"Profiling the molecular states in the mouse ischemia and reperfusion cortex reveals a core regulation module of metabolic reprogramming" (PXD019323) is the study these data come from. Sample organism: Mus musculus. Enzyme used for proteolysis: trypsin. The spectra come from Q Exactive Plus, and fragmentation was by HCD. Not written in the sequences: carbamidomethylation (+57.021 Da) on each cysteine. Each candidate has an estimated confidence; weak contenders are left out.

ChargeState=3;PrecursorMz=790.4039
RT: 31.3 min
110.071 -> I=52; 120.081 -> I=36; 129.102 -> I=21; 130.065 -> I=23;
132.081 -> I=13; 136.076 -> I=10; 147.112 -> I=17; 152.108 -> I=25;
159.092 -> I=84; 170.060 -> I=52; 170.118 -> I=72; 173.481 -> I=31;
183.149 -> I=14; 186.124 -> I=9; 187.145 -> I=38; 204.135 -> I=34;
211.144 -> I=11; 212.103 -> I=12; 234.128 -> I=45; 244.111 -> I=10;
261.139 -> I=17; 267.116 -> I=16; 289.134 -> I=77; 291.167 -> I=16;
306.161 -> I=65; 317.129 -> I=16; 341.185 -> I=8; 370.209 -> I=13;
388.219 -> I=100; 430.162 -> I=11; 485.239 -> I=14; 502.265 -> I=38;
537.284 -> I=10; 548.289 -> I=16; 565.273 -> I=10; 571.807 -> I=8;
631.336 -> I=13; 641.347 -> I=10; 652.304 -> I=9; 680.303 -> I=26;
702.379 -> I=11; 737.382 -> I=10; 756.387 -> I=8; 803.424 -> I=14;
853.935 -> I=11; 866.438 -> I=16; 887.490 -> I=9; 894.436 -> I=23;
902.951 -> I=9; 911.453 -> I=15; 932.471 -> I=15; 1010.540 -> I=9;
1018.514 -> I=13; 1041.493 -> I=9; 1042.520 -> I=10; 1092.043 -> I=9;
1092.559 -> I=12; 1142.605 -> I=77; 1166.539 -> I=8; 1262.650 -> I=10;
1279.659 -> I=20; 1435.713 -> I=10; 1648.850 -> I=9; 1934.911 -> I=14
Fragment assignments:
| m/z | ion |
|---|---|
| 147.112 | y1 |
| 204.135 | y2 |
| 291.167 | y3 |
| 388.219 | y4 |
| 502.265 | y5 |
| 702.379 | y7 |
| 803.424 | y8 |
| 932.471 | y9 |
| 1142.605 | y11 |
| 571.807 | y11^2 |
| 1279.659 | y12 |
| 853.935 | y16^2 |
| 911.453 | y17^2 |
| 1018.514 | y18^2 |
| 1092.043 | y19^2 |
| 548.289 | b3 |
| 129.102 | y1-H2O |
| 186.124 | y2-H2O |
| 370.209 | y4-H2O |
| 485.239 | y5-NH3 |
| 1262.650 | y12-NH3 |
| 631.336 | y12-H2O^2 |
| 902.951 | y17-NH3^2 |
| 306.161 | a2 |
| 183.149 | internal PL-CO |
| 211.144 | internal PL |
| 212.103 | internal NP |
| 641.347 | internal PLETTV |
| 110.071 | imm(H) |
| 120.081 | imm(F) |
| 159.092 | imm(W) |
Shortlist:
#1 WFK[hydroxyisobutyryl]DGQELHPLETTVNPSGK, fairly high, 90%
Modifications: hydroxyisobutyrylation on K3; Molecular formula: C107H161N27O34; Theoretical neutral mass: 2368.1699 Da; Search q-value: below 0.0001; Precursor neutral mass: 2368.190 Da